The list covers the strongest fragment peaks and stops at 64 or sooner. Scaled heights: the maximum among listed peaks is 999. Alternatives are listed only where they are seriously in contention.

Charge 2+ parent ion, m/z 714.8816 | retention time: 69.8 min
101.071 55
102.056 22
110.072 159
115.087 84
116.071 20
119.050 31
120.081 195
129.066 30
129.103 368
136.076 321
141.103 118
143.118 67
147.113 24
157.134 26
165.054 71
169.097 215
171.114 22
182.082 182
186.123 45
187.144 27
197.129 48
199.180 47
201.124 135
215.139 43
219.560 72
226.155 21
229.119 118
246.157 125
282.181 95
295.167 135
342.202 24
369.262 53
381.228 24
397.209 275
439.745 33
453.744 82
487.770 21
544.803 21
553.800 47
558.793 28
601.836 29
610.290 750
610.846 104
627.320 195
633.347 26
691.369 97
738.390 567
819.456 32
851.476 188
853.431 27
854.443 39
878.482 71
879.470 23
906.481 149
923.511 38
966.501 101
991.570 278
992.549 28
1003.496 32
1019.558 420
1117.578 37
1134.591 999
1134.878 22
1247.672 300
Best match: (-17.03)-QIRGGDKPALDLY
Probability correct: 99%
Modifications: cyclisation to pyroglutamate on the N-terminus; Chemical formula: C64H101N17O20; Monoisotopic mass: 1427.7409 Da; Intensity explained: 69%; Bond coverage: 7 of 12; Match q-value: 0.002; Source protein: Phosphorylase b kinase regulatory subunit beta (PHKB, Q93100); Residues the ladder does not order: Q1-R3, G4-D6, P8-A9
Fragment assignments: 182.082 y(1) | 295.167 y(2) | 691.369 y(6) | 819.456 y(7) | 381.228 b(3) | 610.290 b(6) | 738.390 b(7) | 906.481 b(9) | 453.744 b(9)++ | 1019.558 b(10) | 1134.591 b(11) | 1247.672 b(12) | 1117.578 b(11)-NH3 | 558.793 b(11)-H2O++ | 197.129 a(2) | 878.482 a(9) | 991.570 a(10) | 141.103 PA-CO internal | 169.097 PA internal | 201.124 LD-CO internal | 226.155 KP internal | 229.119 LD internal | 282.181 PAL internal | 342.202 LDL internal | 397.209 PALD internal | 101.071 Q immonium | 136.076 Y immonium

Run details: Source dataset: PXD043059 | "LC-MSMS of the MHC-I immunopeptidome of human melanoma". The origin of the sample is Homo sapiens. Sample conditions: extract: MHC class I immunoprecipitated peptides. Undigested sample; no protease applied. Instrument: orbitrap.